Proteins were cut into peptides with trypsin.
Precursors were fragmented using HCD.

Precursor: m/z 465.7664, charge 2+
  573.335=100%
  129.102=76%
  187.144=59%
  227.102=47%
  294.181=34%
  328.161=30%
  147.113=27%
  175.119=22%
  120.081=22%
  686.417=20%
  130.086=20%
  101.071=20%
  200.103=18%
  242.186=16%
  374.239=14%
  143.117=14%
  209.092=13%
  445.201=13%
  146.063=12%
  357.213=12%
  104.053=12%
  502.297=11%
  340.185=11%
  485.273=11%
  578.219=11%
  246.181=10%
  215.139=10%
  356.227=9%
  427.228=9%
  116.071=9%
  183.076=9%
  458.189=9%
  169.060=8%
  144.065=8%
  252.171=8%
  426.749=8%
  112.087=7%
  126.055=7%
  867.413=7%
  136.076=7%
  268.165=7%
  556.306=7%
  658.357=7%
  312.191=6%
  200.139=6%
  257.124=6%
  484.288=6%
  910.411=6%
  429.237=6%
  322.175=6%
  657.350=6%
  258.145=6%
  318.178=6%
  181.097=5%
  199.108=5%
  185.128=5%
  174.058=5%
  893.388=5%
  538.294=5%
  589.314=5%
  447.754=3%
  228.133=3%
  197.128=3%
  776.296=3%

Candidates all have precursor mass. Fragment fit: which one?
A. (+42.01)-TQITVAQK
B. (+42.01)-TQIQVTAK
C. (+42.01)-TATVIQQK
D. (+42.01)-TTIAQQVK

Option D, (+42.01)-TTIAQQVK. The b and y ion matches total 2 for A, 2 for B, 2 for C and 8 for D.

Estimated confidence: 0.99
Fragment ions:
573.335: y5
129.102: y1-H2O
227.102: b2-H2O
328.161: int(AQQ)
147.113: y1
686.417: y6
130.086: y1-NH3
101.071: Imm-Q
374.239: y3
357.213: y3-NH3
502.297: y4
340.185: b3-H2O
485.273: y4-NH3
246.181: y2
356.227: y3-H2O
427.228: int(AQQV)
116.071: a1
144.065: b1
556.306: y5-NH3
484.288: y4-H2O
429.237: b4